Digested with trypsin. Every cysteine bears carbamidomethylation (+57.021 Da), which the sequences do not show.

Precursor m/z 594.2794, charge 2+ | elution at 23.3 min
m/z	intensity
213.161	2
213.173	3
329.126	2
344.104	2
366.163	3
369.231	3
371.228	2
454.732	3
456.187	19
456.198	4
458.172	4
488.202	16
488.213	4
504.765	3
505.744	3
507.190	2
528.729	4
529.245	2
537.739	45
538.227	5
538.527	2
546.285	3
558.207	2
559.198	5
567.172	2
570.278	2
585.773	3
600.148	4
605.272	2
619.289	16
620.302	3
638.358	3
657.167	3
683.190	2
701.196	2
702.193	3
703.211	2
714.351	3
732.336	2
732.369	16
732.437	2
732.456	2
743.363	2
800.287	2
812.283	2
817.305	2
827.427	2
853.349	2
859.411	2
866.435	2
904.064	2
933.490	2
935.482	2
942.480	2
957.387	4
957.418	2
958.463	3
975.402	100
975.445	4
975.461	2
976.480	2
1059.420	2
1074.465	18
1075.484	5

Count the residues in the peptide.
A total of 8 residues.

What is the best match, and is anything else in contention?
IVY(ph)LY(ph)TKK
Est. probability: 0.99

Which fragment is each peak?
213.16: b2, 456.19: b3, 458.17: LY(ph)T internal, 488.20: y6(2+), 528.73: y7-H2O(2+), 537.74: y7(2+), 585.77: p-NH3(2+), 600.15: Y(ph)LY(ph) internal, 619.29: y4, 701.20: Y(ph)LY(ph)T internal, 714.35: y5-H2O, 732.37: y5, 957.39: y6-H2O, 975.40: y6, 1074.47: y7

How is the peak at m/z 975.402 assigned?
The peak at m/z 975.402 is assigned to y6, which represents the last 6 residues (YLYTKK), charge 1+.